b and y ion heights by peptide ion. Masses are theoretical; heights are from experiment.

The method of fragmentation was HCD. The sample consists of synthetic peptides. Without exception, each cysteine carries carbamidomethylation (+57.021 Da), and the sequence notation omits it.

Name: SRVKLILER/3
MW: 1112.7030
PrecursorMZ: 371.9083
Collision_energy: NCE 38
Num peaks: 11
175.119 75 y(1)
236.156 2 b(4)(2+)
244.140 43 b(2)
292.698 23 b(5)(2+)
304.162 29 y(2)
343.209 10 b(3)
417.246 100 y(3)
471.304 77 b(4)
530.330 58 y(4)
584.388 19 b(5)
643.414 12 y(5)

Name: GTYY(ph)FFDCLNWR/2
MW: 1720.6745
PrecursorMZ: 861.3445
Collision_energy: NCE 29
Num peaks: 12
175.119 25 y(1)
322.140 6 b(3)
361.198 20 y(2)
475.241 37 y(3)
565.169 8 b(4)
588.325 10 y(4)
748.356 49 y(5)
782.310 11 y(10)(2+)
863.383 74 y(6)
1010.451 79 y(7)
1157.520 100 y(8)
1400.549 36 y(9)

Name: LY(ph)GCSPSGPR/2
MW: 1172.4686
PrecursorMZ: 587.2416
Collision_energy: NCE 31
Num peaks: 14
175.119 1 y(1)
272.172 3 y(2)
329.193 5 y(3)
357.121 43 b(2)
414.142 12 b(3)
416.225 4 y(4)
513.278 40 y(5)
530.700 1 y(9)(2+)
574.173 6 b(4)
600.310 29 y(6)
661.205 2 b(5)
760.341 12 y(7)
817.362 100 y(8)
1060.392 42 y(9)

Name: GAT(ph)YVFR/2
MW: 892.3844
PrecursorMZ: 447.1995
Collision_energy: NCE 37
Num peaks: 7
129.066 11 b(2)
175.119 40 y(1)
292.663 3 y(4)(2+)
310.080 5 b(3)
322.187 56 y(2)
421.256 100 y(3)
584.319 76 y(4)

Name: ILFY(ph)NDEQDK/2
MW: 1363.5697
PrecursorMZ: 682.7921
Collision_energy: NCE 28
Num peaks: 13
147.113 8 y(1)
227.175 37 b(2)
262.140 5 y(2)
390.198 2 y(3)
519.241 9 y(4)
569.708 51 y(8)(2+)
617.273 2 b(4)
626.250 34 y(9)(2+)
634.268 5 y(5)
748.311 17 y(6)
991.340 35 y(7)
1138.409 100 y(8)
1251.493 16 y(9)

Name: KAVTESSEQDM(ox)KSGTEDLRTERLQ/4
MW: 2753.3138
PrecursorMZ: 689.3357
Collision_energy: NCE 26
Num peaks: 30
147.076 14 y(1)
200.139 4 b(2)
299.208 5 b(3)
400.255 2 b(4)
458.272 100 y(7)(2+)
511.606 2 y(13)(3+)
515.786 2 y(8)(2+)
529.298 3 b(5)
560.618 14 y(14)(3+)
598.960 1 y(15)(3+)
616.330 2 b(6)
641.646 4 y(16)(3+)
646.352 2 y(5)
659.341 7 y(11)(2+)
702.857 21 y(12)(2+)
703.362 15 b(7)
713.671 2 y(18)(3+)
742.682 8 y(19)(3+)
766.905 7 y(13)(2+)
785.696 7 y(20)(3+)
798.365 4 b(15)(2+)
819.378 23 y(21)(3+)
832.405 4 b(8)
840.423 3 y(14)(2+)
852.401 22 y(22)(3+)
870.089 4 b(23)(3+)
876.080 24 y(23)(3+)
897.936 2 y(15)(2+)
920.399 32 b(17)(2+)
1075.490 4 b(10)

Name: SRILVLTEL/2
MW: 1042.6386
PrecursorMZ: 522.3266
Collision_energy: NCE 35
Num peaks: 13
132.102 45 y(1)
244.140 12 b(2)
261.145 9 y(2)
285.192 1 b(5)(2+)
357.224 5 b(3)
362.192 8 y(3)
392.258 7 b(7)(2+)
470.309 32 b(4)
475.276 1 y(4)
569.377 100 b(5)
682.461 87 b(6)
783.509 52 b(7)
912.551 67 b(8)

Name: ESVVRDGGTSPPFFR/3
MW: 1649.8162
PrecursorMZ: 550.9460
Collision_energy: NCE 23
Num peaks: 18
175.119 2 y(1)
217.082 4 b(2)
283.658 3 y(4)(2+)
332.184 100 y(5)(2+)
375.700 16 y(6)(2+)
451.222 2 b(9)(2+)
469.256 2 y(3)
494.738 2 b(10)(2+)
566.309 56 y(4)
618.810 10 y(11)(2+)
663.361 75 y(5)
668.344 19 y(12)(2+)
717.878 20 y(13)(2+)
750.393 15 y(6)
761.394 7 y(14)(2+)
800.390 2 b(8)
851.441 2 y(7)
988.469 12 b(10)

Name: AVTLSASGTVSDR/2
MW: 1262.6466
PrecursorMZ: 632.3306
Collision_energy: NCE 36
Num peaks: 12
171.113 30 b(2)
175.119 37 y(1)
272.160 28 b(3)
377.178 4 y(3)
476.246 7 y(4)
577.294 3 y(5)
634.315 27 y(6)
721.348 44 y(7)
792.385 41 y(8)
879.417 100 y(9)
992.501 26 y(10)
1093.548 27 y(11)

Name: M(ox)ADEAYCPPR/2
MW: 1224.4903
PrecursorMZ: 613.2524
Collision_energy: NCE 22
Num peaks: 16
175.119 3 y(1)
219.080 48 b(2)
272.172 5 y(2)
334.107 22 b(3)
369.224 100 y(3)
463.149 26 b(4)
504.216 2 y(8)(2+)
529.255 48 y(4)
534.186 31 b(5)
692.318 65 y(5)
697.250 19 b(6)
763.356 44 y(6)
857.280 37 b(7)
892.398 33 y(7)
1007.425 53 y(8)
1078.462 12 y(9)

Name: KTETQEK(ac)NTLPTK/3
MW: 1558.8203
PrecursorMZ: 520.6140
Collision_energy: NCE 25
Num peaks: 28
147.113 10 y(1)
230.150 4 b(2)
248.160 6 y(2)
294.653 3 b(5)(2+)
337.198 3 y(6)(2+)
345.213 100 y(3)
359.193 10 b(3)
422.250 16 y(7)(2+)
444.227 23 b(7)(2+)
458.297 23 y(4)
460.240 8 b(4)
486.772 9 y(8)(2+)
501.249 10 b(8)(2+)
550.801 3 y(9)(2+)
551.772 34 b(9)(2+)
559.345 36 y(5)
588.299 19 b(5)
601.325 6 y(10)(2+)
608.314 5 b(10)(2+)
673.388 85 y(6)
707.365 3 b(12)(2+)
716.370 7 y(12)(2+)
717.341 24 b(6)
843.493 17 y(7)
887.447 11 b(7)
972.536 8 y(8)
1001.490 3 b(8)
1102.537 6 b(9)

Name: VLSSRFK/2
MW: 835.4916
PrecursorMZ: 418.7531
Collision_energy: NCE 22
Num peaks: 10
147.113 3 y(1)
213.160 28 b(2)
300.192 1 b(3)
312.677 5 y(5)(2+)
369.219 18 y(6)(2+)
537.314 4 y(4)
543.325 1 b(5)
624.346 100 y(5)
690.393 2 b(6)
737.430 15 y(6)

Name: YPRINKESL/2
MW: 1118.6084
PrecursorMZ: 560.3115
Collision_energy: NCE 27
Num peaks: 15
132.102 13 y(1)
219.134 46 y(2)
348.177 8 y(3)
386.727 17 b(6)(2+)
417.224 4 b(3)
451.248 100 b(7)(2+)
476.271 7 y(4)
478.780 24 y(8)(2+)
494.764 100 b(8)(2+)
530.309 5 b(4)
644.352 17 b(5)
772.446 49 b(6)
859.500 6 y(7)
901.489 53 b(7)
956.552 8 y(8)

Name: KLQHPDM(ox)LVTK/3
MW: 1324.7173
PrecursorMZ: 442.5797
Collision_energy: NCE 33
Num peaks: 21
147.113 92 y(1)
242.186 6 b(2)
248.160 100 y(2)
254.156 8 b(4)(2+)
347.229 27 y(3)
360.195 54 b(6)(2+)
370.245 17 b(3)
410.218 65 y(7)(2+)
433.713 85 b(7)(2+)
460.313 17 y(4)
478.747 29 y(8)(2+)
507.304 88 b(4)
539.789 4 b(9)(2+)
599.318 15 y(10)(2+)
607.348 23 y(5)
719.383 8 b(6)
722.375 37 y(6)
819.428 67 y(7)
866.419 13 b(7)
956.487 10 y(8)
979.503 8 b(8)